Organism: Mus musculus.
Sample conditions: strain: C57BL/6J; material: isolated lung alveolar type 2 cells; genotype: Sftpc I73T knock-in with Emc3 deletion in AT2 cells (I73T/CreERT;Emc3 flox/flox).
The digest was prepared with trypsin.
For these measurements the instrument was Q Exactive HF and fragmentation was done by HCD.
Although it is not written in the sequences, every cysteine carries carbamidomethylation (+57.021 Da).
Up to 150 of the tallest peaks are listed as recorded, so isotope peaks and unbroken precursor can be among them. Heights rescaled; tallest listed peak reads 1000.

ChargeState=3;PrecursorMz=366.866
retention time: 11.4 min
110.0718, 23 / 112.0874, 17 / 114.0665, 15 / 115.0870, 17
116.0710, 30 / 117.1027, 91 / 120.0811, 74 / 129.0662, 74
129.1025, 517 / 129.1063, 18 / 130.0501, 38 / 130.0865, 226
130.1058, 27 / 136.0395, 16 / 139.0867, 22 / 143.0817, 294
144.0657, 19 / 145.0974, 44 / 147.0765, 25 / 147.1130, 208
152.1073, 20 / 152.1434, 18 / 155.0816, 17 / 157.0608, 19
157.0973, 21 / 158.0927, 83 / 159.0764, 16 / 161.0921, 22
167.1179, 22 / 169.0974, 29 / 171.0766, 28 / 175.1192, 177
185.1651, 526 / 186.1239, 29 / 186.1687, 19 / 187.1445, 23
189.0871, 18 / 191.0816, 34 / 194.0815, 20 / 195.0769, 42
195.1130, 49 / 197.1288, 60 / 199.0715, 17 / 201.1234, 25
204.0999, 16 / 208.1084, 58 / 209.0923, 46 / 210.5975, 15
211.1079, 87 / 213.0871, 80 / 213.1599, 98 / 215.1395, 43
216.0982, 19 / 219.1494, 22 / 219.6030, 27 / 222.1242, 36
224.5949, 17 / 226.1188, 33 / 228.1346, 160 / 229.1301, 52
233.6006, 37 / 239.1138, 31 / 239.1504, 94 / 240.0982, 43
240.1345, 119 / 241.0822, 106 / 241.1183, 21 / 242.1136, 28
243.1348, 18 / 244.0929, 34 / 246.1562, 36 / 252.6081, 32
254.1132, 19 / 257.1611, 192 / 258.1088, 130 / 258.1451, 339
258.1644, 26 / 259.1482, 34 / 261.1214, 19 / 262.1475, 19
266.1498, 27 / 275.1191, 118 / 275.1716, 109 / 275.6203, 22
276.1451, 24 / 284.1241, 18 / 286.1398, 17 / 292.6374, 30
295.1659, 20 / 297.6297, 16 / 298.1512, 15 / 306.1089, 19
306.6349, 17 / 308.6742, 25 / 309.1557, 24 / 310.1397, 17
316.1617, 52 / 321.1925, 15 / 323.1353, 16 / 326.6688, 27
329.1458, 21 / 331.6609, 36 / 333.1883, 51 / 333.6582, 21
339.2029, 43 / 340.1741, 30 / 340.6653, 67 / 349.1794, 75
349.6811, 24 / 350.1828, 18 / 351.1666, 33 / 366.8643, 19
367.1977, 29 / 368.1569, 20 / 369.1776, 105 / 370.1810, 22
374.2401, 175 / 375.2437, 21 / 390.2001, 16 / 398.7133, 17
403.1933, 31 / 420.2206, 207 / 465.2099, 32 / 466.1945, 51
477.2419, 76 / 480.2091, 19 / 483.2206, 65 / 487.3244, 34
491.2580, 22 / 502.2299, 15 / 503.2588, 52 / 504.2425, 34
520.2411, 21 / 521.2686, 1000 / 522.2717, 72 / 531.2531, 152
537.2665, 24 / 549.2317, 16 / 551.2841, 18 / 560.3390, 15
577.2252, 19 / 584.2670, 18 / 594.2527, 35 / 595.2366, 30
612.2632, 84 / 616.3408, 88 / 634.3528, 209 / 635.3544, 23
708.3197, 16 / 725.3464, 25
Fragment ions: 129.1025 [y1-H2O]; 130.0865 [y1-NH3]; 147.1130 [y1]; 208.1084 [b2-H2O]; 209.0923 [b2-NH3]; 226.1188 [b2]; 257.1611 [y2-H2O]; 258.1451 [y2-NH3]; 258.1644 [y2-H2O 13C]; 259.1482 [y2-NH3 13C]; 275.1716 [y2]; 366.8643 [precursor^3]; 374.2401 [y3]; 375.2437 [y3 13C]; 465.2099 [b4-H2O]; 466.1945 [b4-NH3]; 483.2206 [b4]; 487.3244 [y4]; 584.2670 [a5]; 594.2527 [b5-H2O]; 595.2366 [b5-NH3]; 612.2632 [b5]; 708.3197 [b6-NH3]; 725.3464 [b6]
Proposed sequence: QPQEEIVQK
P(correct): 99%
Other candidates: none
Mods: none | Elemental formula: C47H79N13O17 | Termini: one end was not made by the enzyme | Residues whose order the peaks leave open: Q1-P2, Q3-E4